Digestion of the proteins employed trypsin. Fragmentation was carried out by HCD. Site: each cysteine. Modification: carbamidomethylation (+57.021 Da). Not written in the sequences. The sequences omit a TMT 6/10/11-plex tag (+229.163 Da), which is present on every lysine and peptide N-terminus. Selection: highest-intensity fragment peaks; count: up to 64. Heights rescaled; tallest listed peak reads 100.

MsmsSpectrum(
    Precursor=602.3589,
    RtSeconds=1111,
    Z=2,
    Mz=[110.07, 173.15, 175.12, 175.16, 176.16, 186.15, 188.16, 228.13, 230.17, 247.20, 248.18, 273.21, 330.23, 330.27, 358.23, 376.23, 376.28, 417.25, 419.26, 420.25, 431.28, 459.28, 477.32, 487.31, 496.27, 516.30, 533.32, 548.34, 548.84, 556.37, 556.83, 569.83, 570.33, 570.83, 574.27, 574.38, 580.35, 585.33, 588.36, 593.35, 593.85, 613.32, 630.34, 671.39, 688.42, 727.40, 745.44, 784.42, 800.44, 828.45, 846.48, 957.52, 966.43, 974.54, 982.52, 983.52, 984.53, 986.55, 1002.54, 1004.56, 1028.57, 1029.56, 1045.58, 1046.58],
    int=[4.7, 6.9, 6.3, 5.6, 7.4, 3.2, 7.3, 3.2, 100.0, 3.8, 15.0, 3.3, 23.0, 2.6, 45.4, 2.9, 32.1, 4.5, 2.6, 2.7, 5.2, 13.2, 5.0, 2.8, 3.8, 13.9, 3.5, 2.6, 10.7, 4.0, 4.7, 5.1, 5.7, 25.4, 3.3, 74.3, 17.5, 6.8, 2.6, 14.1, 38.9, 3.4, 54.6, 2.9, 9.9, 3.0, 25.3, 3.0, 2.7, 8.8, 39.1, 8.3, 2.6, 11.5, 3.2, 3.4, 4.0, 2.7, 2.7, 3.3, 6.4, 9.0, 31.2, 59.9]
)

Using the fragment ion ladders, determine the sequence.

The neutral mass of the precursor (m/z 602.3589, 2+) is 1202.703 Da.

y-ion series, C-terminus onward, starting at 19.018 (water plus a proton):
y1 376.28: +357.26 = K(+229.16)
y2 477.32: +101.04 = T
y3 574.38: +97.06 = P
y4 688.42: +114.04 = N
y5 745.44: +57.02 = G
y6 846.48: +101.04 = T
From the end of the y ladder to the whole peptide (MH+): 357.23 = Q with the terminal +229.16

b ladder, read from the N-terminal end, beginning with a proton (1.007):
b1 358.23: +357.22 = Q with the terminal +229.16
b2 459.28: +101.05 = T
b3 516.30: +57.02 = G
b4 630.34: +114.04 = N
b5 727.40: +97.06 = P
Step from the last b ion to MH+ less water: 458.30 = a gap that may be K(+229.16) + T (this step gives no order)

QTGNPTK is the matched peptide, and its calculated mass is 1202.702 Da.

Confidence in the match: confident
Fragment annotation: 230.17 [whole tag]; 330.23 [a1]; 358.23 [b1]; 376.28 [y1]; 431.28 [a2]; 459.28 [b2]; 477.32 [y2]; 516.30 [b3]; 556.37 [y3-H2O]; 574.38 [y3]; 593.35 [precursor-H2O^2+]; 593.85 [precursor-NH3^2+]; 613.32 [b4-NH3]; 630.34 [b4]; 671.39 [y4-NH3]; 688.42 [y4]; 727.40 [b5]; 745.44 [y5]; 846.48 [y6]